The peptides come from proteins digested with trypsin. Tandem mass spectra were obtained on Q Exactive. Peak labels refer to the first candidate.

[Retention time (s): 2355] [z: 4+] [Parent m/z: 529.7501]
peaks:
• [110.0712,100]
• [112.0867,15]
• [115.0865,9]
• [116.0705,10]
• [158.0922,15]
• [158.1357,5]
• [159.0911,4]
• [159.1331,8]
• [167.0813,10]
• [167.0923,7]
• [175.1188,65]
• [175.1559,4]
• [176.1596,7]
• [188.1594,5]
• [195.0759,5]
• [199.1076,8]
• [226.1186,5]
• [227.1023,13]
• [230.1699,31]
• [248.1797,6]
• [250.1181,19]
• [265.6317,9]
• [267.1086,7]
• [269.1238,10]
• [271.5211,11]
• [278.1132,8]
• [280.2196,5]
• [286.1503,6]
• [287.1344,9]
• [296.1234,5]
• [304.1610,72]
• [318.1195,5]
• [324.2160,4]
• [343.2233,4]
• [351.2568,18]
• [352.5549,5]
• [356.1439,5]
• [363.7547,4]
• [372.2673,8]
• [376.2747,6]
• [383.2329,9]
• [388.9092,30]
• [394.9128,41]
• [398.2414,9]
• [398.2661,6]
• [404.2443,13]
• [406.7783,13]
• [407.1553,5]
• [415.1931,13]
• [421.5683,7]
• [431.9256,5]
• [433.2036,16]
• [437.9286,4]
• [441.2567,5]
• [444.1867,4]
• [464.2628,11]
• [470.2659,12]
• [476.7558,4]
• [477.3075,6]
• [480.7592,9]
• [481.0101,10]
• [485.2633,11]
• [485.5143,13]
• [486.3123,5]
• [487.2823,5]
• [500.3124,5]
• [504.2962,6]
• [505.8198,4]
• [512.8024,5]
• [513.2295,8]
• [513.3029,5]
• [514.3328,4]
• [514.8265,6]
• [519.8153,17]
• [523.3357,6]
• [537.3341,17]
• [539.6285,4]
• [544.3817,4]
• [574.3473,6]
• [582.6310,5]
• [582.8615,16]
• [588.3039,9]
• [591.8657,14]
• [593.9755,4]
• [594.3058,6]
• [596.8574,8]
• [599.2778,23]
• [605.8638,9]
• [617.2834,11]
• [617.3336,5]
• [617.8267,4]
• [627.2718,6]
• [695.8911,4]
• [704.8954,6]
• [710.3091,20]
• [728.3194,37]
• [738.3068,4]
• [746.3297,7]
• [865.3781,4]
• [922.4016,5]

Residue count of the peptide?
12 residues long.

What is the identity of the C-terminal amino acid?
R, that is, arginine.

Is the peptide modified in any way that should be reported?
Yes. On the peptide: a TMT 6/10/11-plex tag on the N-terminus, a TMT 6/10/11-plex tag on K1, phosphorylation on S3 and phosphorylation on S8.

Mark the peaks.
imm(H) 110.07
imm(R-NH3) 112.09
y(1)-NH3+ 158.09
imm(W) 159.09
y(1)+ 175.12
tag ion 230.17
y(4)++ 265.63
y(2)-H2O+ 286.15
y(2)-NH3+ 287.13
y(2)+ 304.16
int PEE 356.14
b(2)-NH3++ 363.75
b(2)++ 372.27
b(3)-H3PO4++ 406.78
y(3)-H2O+ 415.19
y(3)+ 433.20
y(4)-NH3+ 513.23
b(6)-H3PO4++ 596.86
y(5)-H3PO4+ 599.28
y(6)-H3PO4+ 728.32
y(7)-H3PO4+ 865.38
y(8)-H3PO4+ 922.40

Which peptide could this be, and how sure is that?
(+229.16)-K(+229.16)RS(+79.97)WGHES(+79.97)PEER
Probability correct: 0.99
Alternative assignments: none found

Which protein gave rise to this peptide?
G patch domain-containing protein 8 (GPATCH8, Q9UKJ3), residues 1007 to 1018.

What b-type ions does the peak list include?
b2.

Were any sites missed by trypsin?
Yes: after K1 and R2 (2 in all).